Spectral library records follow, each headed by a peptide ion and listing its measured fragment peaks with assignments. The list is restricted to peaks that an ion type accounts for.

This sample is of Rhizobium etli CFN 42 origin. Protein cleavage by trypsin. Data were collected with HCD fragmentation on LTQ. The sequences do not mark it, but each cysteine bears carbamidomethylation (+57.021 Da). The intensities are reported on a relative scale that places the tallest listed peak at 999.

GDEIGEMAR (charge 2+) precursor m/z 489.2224
(145.061 76) a2
(173.056 245) b2
(175.119 179) y1
(187.072 55) int(GE)
(215.140 63) int(EI-28)
(229.130 61) y2-17
(243.135 35) int(EI)
(245.078 47) int(DE)
(246.157 59) y2
(274.105 31) a3
(284.088 43) b3-18
(302.099 305) b3
(377.198 136) y3
(506.242 69) y4
(563.262 999) y5
(676.346 290) y6
(787.378 32) y7-18
(805.388 92) y7
Confidence in the match: 99%

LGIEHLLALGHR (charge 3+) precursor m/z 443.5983
(110.072 247) Imm-H
(143.118 241) a2
(158.093 47) y1-17
(171.113 180) b2
(175.119 400) y1
(215.139 55) int(IE-28)
(223.156 80) int(HL-28)
(241.646 63) y4^2+
(243.134 46) int(IE)
(249.099 94) int(EH-18)
(251.150 147) int(HL)
(267.109 205) int(EH)
(312.178 75) y2
(362.182 54) int(IEH-18)
(369.200 621) y3
(380.193 229) int(IEH)
(437.215 233) int(GIEH)
(458.778 443) y8^2+
(482.284 427) y4
(493.278 72) int(IEHL)
(514.295 102) y9-18^2+
(522.305 192) a5
(523.300 247) y9^2+
(550.299 438) b5
(553.321 806) y5
(579.841 95) y10^2+
(599.344 53) y11-18^2+
(608.352 871) y11^2+
(635.387 104) a6
(663.383 321) b6
(666.405 999) y6
(776.466 53) b7
(779.489 629) y7
(847.504 173) b8
(916.548 223) y8
(1045.591 100) y9
Confidence in the match: 99%

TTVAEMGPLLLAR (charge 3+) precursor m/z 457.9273
(175.108 141) a2
(175.119 614) y1
(185.093 159) b2-18
(203.103 159) b2
(246.157 316) y2
(284.161 144) b3-18
(341.735 283) y6^2+
(359.241 643) y3
(472.325 999) y4
(585.409 521) y5
(682.462 371) y6
(739.485 470) y7
(870.524 157) y8
Confidence in the match: 99%